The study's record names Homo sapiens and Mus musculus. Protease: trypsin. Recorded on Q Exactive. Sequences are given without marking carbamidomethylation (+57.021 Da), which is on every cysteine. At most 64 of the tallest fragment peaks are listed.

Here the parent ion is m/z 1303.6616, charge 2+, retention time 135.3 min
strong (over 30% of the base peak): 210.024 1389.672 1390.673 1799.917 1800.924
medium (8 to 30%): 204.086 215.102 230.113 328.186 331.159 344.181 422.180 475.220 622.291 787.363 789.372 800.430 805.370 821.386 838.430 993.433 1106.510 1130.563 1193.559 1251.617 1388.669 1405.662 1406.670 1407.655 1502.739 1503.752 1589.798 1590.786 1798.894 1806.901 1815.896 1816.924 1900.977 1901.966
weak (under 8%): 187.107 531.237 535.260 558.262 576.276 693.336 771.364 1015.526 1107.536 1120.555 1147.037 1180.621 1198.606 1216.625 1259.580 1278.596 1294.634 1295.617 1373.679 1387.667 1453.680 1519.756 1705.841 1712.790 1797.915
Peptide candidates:
- DFLMAQTPLSLPVSLGDQASISCR	strong
PTMs: only the fixed ones | Calculated monoisotopic mass: 2605.2880 Da | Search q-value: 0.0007
Marked peaks: y13 isotope 1390.67; y17 isotope 1800.92; y13 1389.67; y17 1799.92; y3 422.18; y18 isotope 1901.97; y11 1193.56; y7 821.39; y9 993.43; y14 isotope 1503.75; y15 1589.80; y14 1502.74; y5 622.29; b7-18 789.37; y10 1106.51; y18 1900.98; y21-17^2+ 1107.54; y6 693.34; precursor-18^2+ 1294.63; y4 535.26